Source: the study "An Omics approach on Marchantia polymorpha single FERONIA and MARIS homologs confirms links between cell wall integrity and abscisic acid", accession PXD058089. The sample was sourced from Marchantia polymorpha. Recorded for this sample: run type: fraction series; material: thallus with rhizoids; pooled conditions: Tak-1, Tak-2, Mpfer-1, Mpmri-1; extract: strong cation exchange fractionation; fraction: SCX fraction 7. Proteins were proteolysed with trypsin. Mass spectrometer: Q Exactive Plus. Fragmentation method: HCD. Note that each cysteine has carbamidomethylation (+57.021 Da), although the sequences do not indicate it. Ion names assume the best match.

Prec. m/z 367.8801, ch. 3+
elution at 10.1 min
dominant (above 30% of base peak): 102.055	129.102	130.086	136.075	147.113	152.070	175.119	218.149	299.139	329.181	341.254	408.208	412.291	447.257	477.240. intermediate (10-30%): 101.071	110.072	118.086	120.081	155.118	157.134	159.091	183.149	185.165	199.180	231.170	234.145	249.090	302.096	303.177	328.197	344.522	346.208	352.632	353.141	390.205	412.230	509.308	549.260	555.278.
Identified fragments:
y1+	147.113
y2+	218.149
y3+	346.208
y4+	447.257
b3+	341.254
b4+	412.291
y1-H2O+	129.102
y1-NH3+	130.086
y3-H2O+	328.197
y3-NH3+	329.181
b5-NH3+	509.308
immonium Q	101.071
immonium E	102.055
Best candidate: KLVANETQAK
Certainty: confident
Molecular formula: C47H84N14O16
Intensity explained: 43%
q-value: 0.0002
Organism: Marchantia polymorpha
Order not fixed by the main ion series: K1-V3, N5-E6